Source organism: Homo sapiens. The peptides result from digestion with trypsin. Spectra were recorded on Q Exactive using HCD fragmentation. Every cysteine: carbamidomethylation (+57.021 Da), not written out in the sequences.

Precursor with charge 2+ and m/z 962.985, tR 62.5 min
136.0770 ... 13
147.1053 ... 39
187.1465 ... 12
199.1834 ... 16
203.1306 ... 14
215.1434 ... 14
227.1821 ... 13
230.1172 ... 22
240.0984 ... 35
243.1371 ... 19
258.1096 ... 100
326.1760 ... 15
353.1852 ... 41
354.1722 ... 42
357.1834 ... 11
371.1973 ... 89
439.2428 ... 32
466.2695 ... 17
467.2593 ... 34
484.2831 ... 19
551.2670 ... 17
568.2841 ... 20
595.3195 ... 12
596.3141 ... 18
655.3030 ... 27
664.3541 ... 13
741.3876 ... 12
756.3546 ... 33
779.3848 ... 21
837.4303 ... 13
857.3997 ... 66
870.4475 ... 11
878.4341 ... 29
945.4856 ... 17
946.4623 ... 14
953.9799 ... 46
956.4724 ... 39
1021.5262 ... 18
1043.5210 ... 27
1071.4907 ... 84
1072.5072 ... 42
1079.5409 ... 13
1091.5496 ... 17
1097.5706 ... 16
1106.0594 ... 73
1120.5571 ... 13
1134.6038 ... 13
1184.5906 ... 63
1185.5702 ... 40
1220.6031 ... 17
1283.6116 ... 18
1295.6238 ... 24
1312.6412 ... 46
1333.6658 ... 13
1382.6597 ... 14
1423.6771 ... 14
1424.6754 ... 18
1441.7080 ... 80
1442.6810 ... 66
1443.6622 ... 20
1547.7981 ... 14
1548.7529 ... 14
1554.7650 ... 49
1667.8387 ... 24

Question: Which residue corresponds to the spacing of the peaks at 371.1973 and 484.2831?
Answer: The peaks are 113.0858 apart, matching leucine or isoleucine (L/I) with residue mass 113.0841.

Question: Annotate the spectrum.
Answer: 655.3030 y5, 756.3546 y6, 857.3997 y7, 956.4724 y8, 1071.4907 y9, 1184.5906 y10, 1312.6412 y11, 1441.7080 y12, 1554.7650 y13, 1667.8387 y14, 258.1096 b2, 371.1973 b3, 484.2831 b4, 741.3876 b6, 1295.6238 y11-NH3, 1423.6771 y12-H2O, 1424.6754 y12-NH3, 240.0984 b2-H2O, 353.1852 b3-H2O, 354.1722 b3-NH3, 466.2695 b4-H2O, 467.2593 b4-NH3, 595.3195 b5-H2O, 837.4303 b7-NH3, 230.1172 a2, 953.9799 precursor-H2O(2+), 215.1434 internal-EI-CO, 243.1371 internal-EI, 357.1834 internal-QLD, 136.0770 immonium Y

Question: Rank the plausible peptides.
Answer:
#1 QEIIEQLDVTTSEYEK	99%

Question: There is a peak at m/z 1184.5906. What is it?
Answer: Peak at m/z 1184.5906, assigned y10: the last 10 residues (LDVTTSEYEK), charge 1+.

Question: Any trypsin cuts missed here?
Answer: No missed cleavages.

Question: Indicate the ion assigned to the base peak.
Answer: It is b2 at m/z 258.1096: the first 2 residues (QE), charge 1+.